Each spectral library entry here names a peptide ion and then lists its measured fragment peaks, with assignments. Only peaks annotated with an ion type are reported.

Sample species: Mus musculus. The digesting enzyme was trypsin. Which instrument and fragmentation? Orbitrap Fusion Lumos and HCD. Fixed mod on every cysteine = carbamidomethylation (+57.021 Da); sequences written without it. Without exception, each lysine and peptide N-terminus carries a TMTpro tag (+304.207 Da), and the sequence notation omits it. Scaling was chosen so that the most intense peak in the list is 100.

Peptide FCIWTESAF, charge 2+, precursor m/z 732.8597
725.397(100) b(3)
612.313(80) b(2)
159.091(69) imm W
120.081(66) imm F
305.214(34) tag ion
697.402(30) a(3)
911.476(28) b(4)
452.282(21) b(1)
166.086(15) y(1)
231.097(13) internal TE
159.076(13) internal SA
237.123(9) y(2)
213.087(6) internal TE-H2O
Match probability: 99%

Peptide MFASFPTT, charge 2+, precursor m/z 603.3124
741.391(100) b(4)
723.380(70) b(4)-H2O
120.081(62) imm F
654.359(62) b(3)
436.254(58) b(1)
199.107(54) internal PT
318.166(49) y(3)
583.322(48) b(2)
171.113(38) internal PT-CO
860.463(34) a(5)
305.214(23) tag ion
221.113(22) y(2)
713.396(19) a(4)
888.459(19) b(5)
870.447(18) b(5)-H2O
408.259(13) a(1)
300.155(10) y(3)-H2O
203.102(10) y(2)-H2O
626.364(9) a(3)
555.327(6) a(2)
181.097(5) internal PT-H2O
120.066(5) y(1)
Match probability: 99%